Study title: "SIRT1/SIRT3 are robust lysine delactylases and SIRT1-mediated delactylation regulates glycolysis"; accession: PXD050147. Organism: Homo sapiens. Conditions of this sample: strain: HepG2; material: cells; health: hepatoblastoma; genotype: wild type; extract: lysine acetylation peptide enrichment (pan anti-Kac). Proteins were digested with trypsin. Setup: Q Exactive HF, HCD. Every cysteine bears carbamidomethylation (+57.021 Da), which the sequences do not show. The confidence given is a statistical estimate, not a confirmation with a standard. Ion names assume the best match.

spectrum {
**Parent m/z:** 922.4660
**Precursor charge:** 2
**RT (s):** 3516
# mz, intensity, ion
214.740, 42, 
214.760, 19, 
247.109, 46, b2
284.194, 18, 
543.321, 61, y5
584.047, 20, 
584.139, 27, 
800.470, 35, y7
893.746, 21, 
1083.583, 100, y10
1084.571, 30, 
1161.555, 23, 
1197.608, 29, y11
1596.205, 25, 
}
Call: VM(ox)LGETNPADSK(ac)PGTIR
Reliability: good, 90%
PTMs: oxidation on M2 and acetylation on K12 | Chemical formula: C77H130N22O28S | Calculated mass: 1842.9146 Da | Error: +1.6 ppm | Observed mass: 1842.917 Da